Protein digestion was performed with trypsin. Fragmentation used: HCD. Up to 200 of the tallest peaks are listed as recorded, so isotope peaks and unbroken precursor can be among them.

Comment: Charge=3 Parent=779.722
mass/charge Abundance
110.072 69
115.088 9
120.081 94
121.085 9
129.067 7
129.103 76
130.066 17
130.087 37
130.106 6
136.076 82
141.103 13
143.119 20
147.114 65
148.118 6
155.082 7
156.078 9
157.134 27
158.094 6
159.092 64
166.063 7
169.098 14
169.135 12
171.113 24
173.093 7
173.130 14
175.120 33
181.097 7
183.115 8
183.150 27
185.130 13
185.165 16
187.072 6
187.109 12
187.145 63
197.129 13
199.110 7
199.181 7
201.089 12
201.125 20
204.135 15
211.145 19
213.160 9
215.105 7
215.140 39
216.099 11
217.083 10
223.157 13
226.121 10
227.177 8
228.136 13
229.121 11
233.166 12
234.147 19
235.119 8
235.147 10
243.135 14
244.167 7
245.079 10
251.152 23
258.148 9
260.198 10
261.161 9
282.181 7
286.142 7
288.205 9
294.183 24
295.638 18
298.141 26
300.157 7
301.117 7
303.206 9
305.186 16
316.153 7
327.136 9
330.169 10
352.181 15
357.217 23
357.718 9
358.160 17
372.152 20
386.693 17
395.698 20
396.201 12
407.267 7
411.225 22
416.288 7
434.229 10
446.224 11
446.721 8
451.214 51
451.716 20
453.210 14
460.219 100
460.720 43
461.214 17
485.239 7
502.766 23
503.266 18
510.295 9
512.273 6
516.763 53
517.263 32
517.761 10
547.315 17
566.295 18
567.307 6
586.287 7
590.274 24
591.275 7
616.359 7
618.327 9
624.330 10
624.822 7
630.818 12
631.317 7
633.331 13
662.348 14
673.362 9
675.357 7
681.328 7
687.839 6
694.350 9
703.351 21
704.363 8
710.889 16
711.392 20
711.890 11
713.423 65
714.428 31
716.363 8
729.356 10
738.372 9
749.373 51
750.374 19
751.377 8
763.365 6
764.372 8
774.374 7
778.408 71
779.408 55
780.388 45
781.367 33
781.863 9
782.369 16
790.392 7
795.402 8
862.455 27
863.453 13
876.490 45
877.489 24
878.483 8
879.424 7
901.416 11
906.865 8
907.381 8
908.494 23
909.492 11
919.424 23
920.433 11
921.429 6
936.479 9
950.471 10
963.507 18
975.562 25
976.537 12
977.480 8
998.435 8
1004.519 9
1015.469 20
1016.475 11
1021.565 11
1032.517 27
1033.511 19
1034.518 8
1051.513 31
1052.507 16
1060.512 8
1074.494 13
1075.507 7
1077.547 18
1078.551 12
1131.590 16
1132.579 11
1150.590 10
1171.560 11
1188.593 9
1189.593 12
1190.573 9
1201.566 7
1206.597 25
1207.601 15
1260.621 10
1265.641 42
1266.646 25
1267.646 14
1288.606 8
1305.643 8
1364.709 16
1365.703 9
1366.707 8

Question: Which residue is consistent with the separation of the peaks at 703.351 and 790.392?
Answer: The separation is 87.041, consistent with serine (S) at residue mass 87.032.

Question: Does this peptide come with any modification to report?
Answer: The answer is no.

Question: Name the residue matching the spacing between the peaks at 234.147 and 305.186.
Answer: The separation is 71.039, consistent with alanine (A) at residue mass 71.037.

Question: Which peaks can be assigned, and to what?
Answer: 110.072 is Imm-H, 129.103 is y1-H2O, 130.087 is y1-NH3, 130.106 is y1-H2O iso1, 147.114 is y1, 148.118 is y1 iso1, 223.157 is a2, 234.147 is y2, 251.152 is b2, 295.638 is b5^2, 298.141 is LSD-H2O internal, 305.186 is y3, 316.153 is LSD internal, 330.169 is LSE internal, 352.181 is b6^2, 386.693 is b7-H2O^2, 395.698 is b7^2, 396.201 is b7^2 iso1, 434.229 is y4, 451.214 is b8-H2O^2, 451.716 is b8-H2O^2 iso1, 453.210 is b4, 460.219 is b8^2, 460.720 is b8^2 iso1, 516.763 is b9^2, 517.263 is b9^2 iso1, 517.761 is b9^2 iso2, 547.315 is y5, 566.295 is b10^2, 590.274 is b5, 591.275 is b5 iso1, 630.818 is b11^2, 631.317 is b11^2 iso1, 662.348 is y6, 675.357 is a6, 687.839 is b12^2, 703.351 is b6, 729.356 is b13-H2O^2, 738.372 is b13^2, 749.373 is y7, 750.374 is y7 iso1, 751.377 is y7 iso2, 790.392 is b7, 862.455 is y8, 863.453 is y8 iso1, 901.416 is b8-H2O, 919.424 is b8, 920.433 is b8 iso1, 921.429 is b8 iso2, 963.507 is y9, 1004.519 is a9, 1032.517 is b9, 1060.512 is y10-NH3, 1077.547 is y10, 1078.551 is y10 iso1, 1131.590 is b10, 1188.593 is y11-H2O, 1189.593 is y11-H2O iso1, 1206.597 is y11, 1207.601 is y11 iso1, 1260.621 is b11, 1305.643 is y12

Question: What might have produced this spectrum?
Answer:
- HLSDHLSELVENTISDLEASK - 99%
Likely interfering peptide: TLTAVHDGILEDVVYPAEIVGK [z=3] - 204.135 is y2, 215.140 is b2, 303.206 is y3, 416.288 is y4, 713.423 is y7, 795.402 is b8, 876.490 is y8, 908.494 is b9, 975.562 is y9, 1265.641 is b12, 1364.709 is b13